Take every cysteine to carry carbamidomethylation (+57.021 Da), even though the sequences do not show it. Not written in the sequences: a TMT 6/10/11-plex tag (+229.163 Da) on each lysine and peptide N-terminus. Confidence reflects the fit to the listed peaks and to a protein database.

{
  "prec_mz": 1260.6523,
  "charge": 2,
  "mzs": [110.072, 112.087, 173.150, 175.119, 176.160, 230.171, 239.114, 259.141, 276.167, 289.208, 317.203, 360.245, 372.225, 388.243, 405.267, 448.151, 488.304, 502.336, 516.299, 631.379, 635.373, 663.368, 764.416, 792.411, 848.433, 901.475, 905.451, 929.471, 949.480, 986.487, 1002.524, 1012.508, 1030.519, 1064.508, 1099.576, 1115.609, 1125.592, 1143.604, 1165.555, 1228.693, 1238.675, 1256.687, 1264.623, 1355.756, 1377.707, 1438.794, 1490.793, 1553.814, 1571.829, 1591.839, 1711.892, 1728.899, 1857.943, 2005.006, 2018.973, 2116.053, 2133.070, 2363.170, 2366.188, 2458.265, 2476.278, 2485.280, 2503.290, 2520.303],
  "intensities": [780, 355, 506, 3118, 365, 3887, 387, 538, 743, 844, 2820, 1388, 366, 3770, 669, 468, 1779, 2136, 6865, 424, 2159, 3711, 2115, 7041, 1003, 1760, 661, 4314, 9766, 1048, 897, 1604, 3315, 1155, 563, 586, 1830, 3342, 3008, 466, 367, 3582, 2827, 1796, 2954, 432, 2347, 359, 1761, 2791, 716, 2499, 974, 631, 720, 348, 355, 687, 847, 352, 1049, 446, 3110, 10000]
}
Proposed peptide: SAQFEHTLLVTDTGCEILTR (prob. 0.99)
Mods: only the fixed ones
Molecular formula: C106[13C]4H179N28[15N]O36S
Calculated mass: 2519.2893 Da
Mass error: +0.3 ppm
Matched intensity: 92%
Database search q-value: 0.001
Identified fragments: y1 +R 175.119, y2 +T 276.167, y4 +IL 502.336, y5 +E 631.379, y7 +GC 848.433, y8 +T 949.480, y9 +D 1064.508, y10 +T 1165.555, y11 +V 1264.623, y12 +L 1377.707, y13 +L 1490.793, y14 +T 1591.839, y15 +H 1728.899, y16 +E 1857.943, y17 +F 2005.006, y18 +Q 2133.070, b1 +S 317.203, b2 +A 388.243, b3 +Q 516.299, b4 +F 663.368, b5 +E 792.411, b6 +H 929.471, b7 +T 1030.519, b8 +L 1143.604, b9 +L 1256.687, b10 +V 1355.756, b12 +TD 1571.829, b16 2018.973, y2-17 259.141, y3-17 372.225, y18-17 2116.053, b7-18 1012.508, b8-18 1125.592, b9-18 1238.675, b11-18 1438.794, b12-18 1553.814, b14-18 1711.892, a1 289.208, a2 360.245, a3 488.304, a4 635.373, a5 764.416, a6 901.475, a7 1002.524, a8 1115.609, a9 1228.693, precursor 2520.303, int. HT 239.114, int. TGCE 448.151, imm. H 110.072, imm. R-17 112.087, cleaved tag 230.171

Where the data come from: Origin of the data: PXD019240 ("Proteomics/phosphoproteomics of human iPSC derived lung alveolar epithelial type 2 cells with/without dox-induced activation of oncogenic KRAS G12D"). The specimen is from Homo sapiens. The digest was prepared with trypsin. The mass spectrometer used for acquisition was Q Exactive HF-X. Where isotope peaks gave a fragment's charge, it was converted to its singly charged m/z.